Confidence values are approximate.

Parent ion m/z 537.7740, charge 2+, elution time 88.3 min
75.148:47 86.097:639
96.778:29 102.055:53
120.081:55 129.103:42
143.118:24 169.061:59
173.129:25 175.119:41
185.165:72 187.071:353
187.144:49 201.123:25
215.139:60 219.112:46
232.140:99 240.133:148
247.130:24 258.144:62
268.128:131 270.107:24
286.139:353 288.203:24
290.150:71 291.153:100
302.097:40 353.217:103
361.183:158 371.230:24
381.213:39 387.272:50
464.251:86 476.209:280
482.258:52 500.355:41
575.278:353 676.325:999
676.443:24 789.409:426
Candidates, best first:
#1 EGVITVDEGR [99%]
Modifications: none
Theoretical neutral mass: 1073.5353 Da
Precursor error: -1.7 ppm
Matched intensity: 83%
Assigned peaks:
75.148:47 [?] 86.097:639 [L/I immonium]
96.778:29 [?] 102.055:53 [a1+]
120.081:55 [?] 129.103:42 [?]
143.118:24 [?] 169.061:59 [b2-H2O+]
173.129:25 [int. TV-CO] 175.119:41 [y1+]
185.165:72 [?] 187.071:353 [b2+]
187.144:49 [int. IT-CO] 201.123:25 [int. TV]
215.139:60 [int. IT] 219.112:46 [?]
232.140:99 [y2+] 240.133:148 [?]
247.130:24 [?] 258.144:62 [a3+]
268.128:131 [b3-H2O+] 270.107:24 [?]
286.139:353 [b3+] 288.203:24 [?]
290.150:71 [?] 291.153:100 [?]
302.097:40 [int. DEG] 353.217:103 [?]
361.183:158 [y3+] 371.230:24 [int. GVIT]
381.213:39 [b4-H2O+] 387.272:50 [?]
464.251:86 [y9-H2O++] 476.209:280 [y4+]
482.258:52 [b5-H2O+] 500.355:41 [?]
575.278:353 [y5+] 676.325:999 [y6+]
676.443:24 [?] 789.409:426 [y7+]

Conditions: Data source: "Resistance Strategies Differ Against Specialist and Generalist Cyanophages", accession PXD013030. Sample conditions: organism: Synechococcus; treatment: cyanophage infection. Proteins were subjected to digestion with trypsin. Acquisition details: instrument Q Exactive, fragmentation HCD.